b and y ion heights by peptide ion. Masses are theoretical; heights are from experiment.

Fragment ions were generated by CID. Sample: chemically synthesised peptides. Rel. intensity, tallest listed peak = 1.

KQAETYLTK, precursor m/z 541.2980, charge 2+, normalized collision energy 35
248.1605,0.160 [y2]
257.1608,0.060 [b2]
328.1979,0.020 [b3]
361.2445,0.090 [y3]
413.2213,0.020 [y7++]
457.2405,0.040 [b4]
468.2453,0.400 [b8++]
477.2505,0.050 [y8++]
524.3079,0.400 [y4]
558.2882,0.050 [b5]
625.3555,0.190 [y5]
721.3515,0.070 [b6]
754.3981,0.160 [y6]
825.4352,0.920 [y7]
834.4356,0.200 [b7]
935.4833,0.330 [b8]
953.4938,1.000 [y8]

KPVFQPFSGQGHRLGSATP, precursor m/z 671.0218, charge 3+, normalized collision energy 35
217.1183,0.013 [y2]
472.2918,0.026 [b4]
584.2969,0.039 [y12++]
587.3062,0.026 [b11++]
600.3504,0.039 [b5]
655.8356,0.052 [b12++]
697.4032,0.026 [b6]
701.3940,0.026 [y7]
706.3575,0.052 [y14++]
733.8862,0.065 [b13++]
790.4282,0.065 [b14++]
818.9390,0.039 [b15++]
838.4530,0.013 [y8]
843.9210,0.052 [y16++]
844.4716,0.052 [b7]
862.4550,0.065 [b16++]
893.4552,0.078 [y17++]
895.4744,0.039 [y9]
897.9736,0.325 [b17++]
931.5036,0.052 [b8]
941.9816,0.299 [y18++]
948.4974,1.000 [b18++]

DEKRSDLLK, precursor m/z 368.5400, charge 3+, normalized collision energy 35
147.1128,0.195 [y1]
245.0768,0.171 [b2]
260.1969,0.049 [y2]
265.1401,0.024 [b4++]
308.6561,0.098 [b5++]
373.1718,0.122 [b3]
422.7116,0.244 [b7++]
430.2716,1.000 [y7++]
479.2536,0.512 [b8++]
488.3079,0.415 [y4]
494.7929,0.220 [y8++]
575.3399,0.024 [y5]
731.3318,0.049 [b6]
844.4159,0.024 [b7]